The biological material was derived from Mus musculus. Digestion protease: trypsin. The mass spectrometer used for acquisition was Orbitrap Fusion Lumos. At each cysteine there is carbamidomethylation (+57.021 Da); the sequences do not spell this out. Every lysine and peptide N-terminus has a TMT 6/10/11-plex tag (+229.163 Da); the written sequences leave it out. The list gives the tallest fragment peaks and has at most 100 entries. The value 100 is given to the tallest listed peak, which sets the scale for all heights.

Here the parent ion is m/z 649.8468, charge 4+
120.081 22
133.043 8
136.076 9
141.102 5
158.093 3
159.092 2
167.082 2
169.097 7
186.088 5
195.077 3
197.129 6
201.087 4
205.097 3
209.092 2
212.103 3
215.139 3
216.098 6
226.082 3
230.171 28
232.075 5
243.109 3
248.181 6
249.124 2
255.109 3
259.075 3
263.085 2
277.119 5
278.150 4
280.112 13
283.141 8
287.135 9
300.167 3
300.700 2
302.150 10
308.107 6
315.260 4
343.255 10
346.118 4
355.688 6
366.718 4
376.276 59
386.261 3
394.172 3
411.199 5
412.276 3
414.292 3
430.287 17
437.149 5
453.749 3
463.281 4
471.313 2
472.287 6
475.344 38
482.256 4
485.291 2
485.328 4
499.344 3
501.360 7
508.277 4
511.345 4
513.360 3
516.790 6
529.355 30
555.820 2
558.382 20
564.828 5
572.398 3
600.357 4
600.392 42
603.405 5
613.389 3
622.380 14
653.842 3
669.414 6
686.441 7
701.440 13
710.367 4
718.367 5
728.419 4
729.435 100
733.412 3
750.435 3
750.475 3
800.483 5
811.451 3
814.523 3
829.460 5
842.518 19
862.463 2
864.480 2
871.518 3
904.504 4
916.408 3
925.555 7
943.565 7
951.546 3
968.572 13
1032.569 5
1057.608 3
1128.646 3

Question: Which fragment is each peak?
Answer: 120.08 is F immonium, 133.04 is C(cam) immonium, 141.10 is int(PA-CO), 158.09 is int(NA-CO), 169.10 is int(PA), 186.09 is int(NA), 197.13 is int(IT-H2O), 201.09 is int(AE), 215.14 is int(IT), 216.10 is int(TN), 230.17 is cleaved tag, 232.08 is int(AC), 243.11 is int(NQ), 249.12 is int(FE-CO), 277.12 is int(FE), 280.11 is int(CF-CO), 283.14 is int(PAN), 287.14 is int(TNA), 308.11 is int(CF), 315.26 is a1, 343.26 is b1, 346.12 is int(NAC), 376.28 is y1, 411.20 is int(PANQ), 412.28 is b2-H2O, 430.29 is b2, 437.15 is int(CFE), 475.34 is y2, 501.36 is a3, 508.28 is y7-NH3^2+, 511.35 is b3-H2O, 516.79 is y7^2+, 529.36 is b3, 558.38 is y3-CH4SO, 572.40 is a4, 600.39 is b4, 622.38 is y3, 686.44 is y4-CH4SO, 701.44 is a5, 729.44 is b5, 733.41 is y4-NH3, 750.44 is y4, 800.48 is y5-CH4SO, 814.52 is a6, 842.52 is b6, 864.48 is y5, 871.52 is y6-CH4SO, 925.56 is b7-H2O, 943.57 is b7, 968.57 is y7-CH4SO, 1032.57 is y7, 1057.61 is b8, 1128.65 is b9

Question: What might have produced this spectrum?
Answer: LSVAEITNACFEPANQM(+15.99)VK - 99%

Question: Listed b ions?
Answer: b1, b2, b3, b4, b5, b6, b7, b8 and b9.

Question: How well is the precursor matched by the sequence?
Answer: theoretical_mz=649.8433; error=+5.3 ppm.